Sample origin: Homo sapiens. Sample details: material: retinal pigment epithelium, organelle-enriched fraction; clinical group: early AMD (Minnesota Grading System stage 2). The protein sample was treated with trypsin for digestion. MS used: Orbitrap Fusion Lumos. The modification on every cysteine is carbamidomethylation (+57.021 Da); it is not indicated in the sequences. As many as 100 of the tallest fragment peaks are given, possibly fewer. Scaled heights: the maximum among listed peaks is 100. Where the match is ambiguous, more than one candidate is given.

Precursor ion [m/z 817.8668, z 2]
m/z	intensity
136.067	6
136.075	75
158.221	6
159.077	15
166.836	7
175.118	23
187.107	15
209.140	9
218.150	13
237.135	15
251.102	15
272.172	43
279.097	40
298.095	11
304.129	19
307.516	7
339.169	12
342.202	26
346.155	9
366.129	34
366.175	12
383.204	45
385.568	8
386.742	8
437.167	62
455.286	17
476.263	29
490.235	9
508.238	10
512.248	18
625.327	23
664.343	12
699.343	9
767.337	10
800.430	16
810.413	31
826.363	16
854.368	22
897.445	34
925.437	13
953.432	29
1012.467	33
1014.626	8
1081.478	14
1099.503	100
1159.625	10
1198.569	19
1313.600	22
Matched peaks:
383.204	y3
512.248	y4
625.327	y5
810.413	y7
897.445	y8
1012.467	y9
1099.503	y10
1198.569	y11
1313.600	y12
159.077	b2
437.167	b4
366.175	y3-NH3
304.129	b3-H2O
187.107	internal VS
209.140	internal HV-CO
237.135	internal HV
251.102	internal SY
279.097	internal YD
366.129	internal SYD
136.075	imm. Y
Proposed sequence: ASYDVSDSGQLEHVQ - 0.99
Error: -1.8 ppm; Backbone bonds with an ion: 10 of 14; Measured neutral mass: 1633.719 Da; Cleavage: one end was not made by the enzyme; Residues whose order the peaks leave open: A1-S2, G9-Q10, H13-Q15